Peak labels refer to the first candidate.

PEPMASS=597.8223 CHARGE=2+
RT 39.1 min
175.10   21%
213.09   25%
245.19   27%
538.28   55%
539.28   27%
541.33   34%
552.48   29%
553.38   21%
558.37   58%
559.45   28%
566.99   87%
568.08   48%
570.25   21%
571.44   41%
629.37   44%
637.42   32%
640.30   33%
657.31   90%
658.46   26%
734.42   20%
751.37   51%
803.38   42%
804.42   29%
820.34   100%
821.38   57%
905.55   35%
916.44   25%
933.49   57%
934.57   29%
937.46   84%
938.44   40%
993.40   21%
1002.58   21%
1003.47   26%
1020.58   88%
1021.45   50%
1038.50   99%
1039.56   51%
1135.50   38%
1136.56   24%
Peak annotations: [(175.10, "y1"), (538.28, "y4"), (637.42, "y5"), (751.37, "y6"), (937.46, "y7"), (1038.50, "y8"), (558.37, "b4"), (657.31, "b5"), (820.34, "b6"), (933.49, "b7"), (1020.58, "b8"), (245.19, "y2-NH3"), (734.42, "y6-NH3"), (640.30, "b5-NH3"), (803.38, "b6-NH3"), (916.44, "b7-NH3"), (1002.58, "b8-H2O"), (1003.47, "b8-NH3"), (559.45, "b4 M+1"), (658.46, "b5 M+1"), (821.38, "b6 M+1"), (934.57, "b7 M+1"), (938.44, "y7 M+1"), (1021.45, "b8 M+1"), (1039.56, "y8 M+1")]
Candidate peptides:
- RTWNVYISR	0.99
Modifications: none
Chemical formula: C54H83N17O14
Calculated mass: 1193.6305 Da
Precursor error: -0.4 ppm
Explained intensity: 70%
Bond coverage: 8 of 8
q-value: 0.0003
Order not fixed by the main ion series: none

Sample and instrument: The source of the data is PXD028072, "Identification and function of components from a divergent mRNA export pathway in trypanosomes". Organism(s): Trypanosoma cruzi Dm28c. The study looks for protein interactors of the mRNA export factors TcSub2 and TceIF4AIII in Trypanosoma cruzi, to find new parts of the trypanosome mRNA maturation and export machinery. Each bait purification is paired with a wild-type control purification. The sample: strain: Dm28c; treatment: pull-down bait TcSub2. Peptides were produced with trypsin as the protease. Instrument used: LTQ Orbitrap XL ETD. Expect fragment mass errors of up to 0.5 m/z.